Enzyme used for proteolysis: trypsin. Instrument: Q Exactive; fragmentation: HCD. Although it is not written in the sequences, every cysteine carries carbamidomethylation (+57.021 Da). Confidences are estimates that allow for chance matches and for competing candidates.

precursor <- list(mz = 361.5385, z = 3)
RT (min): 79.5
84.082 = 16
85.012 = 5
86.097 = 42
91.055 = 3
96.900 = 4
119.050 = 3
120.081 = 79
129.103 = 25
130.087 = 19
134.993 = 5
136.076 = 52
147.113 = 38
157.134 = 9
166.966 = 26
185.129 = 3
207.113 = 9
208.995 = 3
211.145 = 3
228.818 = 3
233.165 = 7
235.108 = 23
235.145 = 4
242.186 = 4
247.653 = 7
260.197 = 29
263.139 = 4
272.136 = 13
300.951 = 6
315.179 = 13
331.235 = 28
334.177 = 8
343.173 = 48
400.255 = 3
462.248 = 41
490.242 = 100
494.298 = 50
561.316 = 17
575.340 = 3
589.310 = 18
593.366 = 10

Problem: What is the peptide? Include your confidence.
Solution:
#1 RDAFVYAIK (99%)

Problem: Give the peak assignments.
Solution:
y1: 147.113
y2: 260.197
y3: 331.235
y4: 494.298
y4²⁺: 247.653
y5: 593.366
b2: 272.136
b3: 343.173
b4: 490.242
b5: 589.310
y1-H2O: 129.103
y1-NH3: 130.087
y2-H2O: 242.186
a3: 315.179
a4: 462.248
a5: 561.316
AI-CO internal: 157.134
AI internal: 185.129
YA-CO internal: 207.113
YA internal: 235.108
VY-CO internal: 235.145
VY internal: 263.139
VYA internal: 334.177
immonium K-NH3: 84.082
immonium L/I: 86.097
immonium F: 120.081
immonium Y: 136.076

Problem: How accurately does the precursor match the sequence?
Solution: Taking 361.5380 as the calculated m/z, the error equals +1.5 ppm.

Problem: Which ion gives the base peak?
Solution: m/z 490.242 is b4: the first 4 residues (RDAF), charge 1+.

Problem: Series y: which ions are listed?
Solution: y1, y2, y3, y4 and y5.